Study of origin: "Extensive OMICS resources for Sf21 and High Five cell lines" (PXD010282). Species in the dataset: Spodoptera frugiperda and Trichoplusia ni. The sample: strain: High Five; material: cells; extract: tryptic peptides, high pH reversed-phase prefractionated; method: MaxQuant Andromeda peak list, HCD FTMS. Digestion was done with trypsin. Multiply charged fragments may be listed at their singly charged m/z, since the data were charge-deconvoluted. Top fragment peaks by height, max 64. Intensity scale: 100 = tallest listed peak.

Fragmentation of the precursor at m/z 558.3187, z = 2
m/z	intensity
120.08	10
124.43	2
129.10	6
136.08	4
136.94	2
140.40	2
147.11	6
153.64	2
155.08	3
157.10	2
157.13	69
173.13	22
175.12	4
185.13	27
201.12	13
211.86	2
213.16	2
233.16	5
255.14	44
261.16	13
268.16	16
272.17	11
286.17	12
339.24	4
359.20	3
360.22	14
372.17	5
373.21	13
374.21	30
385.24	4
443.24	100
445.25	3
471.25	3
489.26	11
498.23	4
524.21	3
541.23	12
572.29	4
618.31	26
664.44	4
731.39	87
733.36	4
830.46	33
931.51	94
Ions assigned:
y1-H2O: 129.10
y1: 147.11
int VG: 157.10
a2: 157.13
int TV-CO: 173.13
b2: 185.13
int TV: 201.12
int VL: 213.16
y3: 261.16
b3-H2O: 268.16
b3: 286.17
y4: 360.22
int LEE: 372.17
b4: 385.24
y5-H2O: 471.25
y5: 489.26
y6: 618.31
y7: 731.39
y8: 830.46
y9: 931.51
Leading candidate: AITVLEEVGGK
Match probability: 65%
Not ruled out: ALTVLEEVGGK, probability 35%
Mass alone cannot separate the I and L versions.
Neutral mass: 1114.623 Da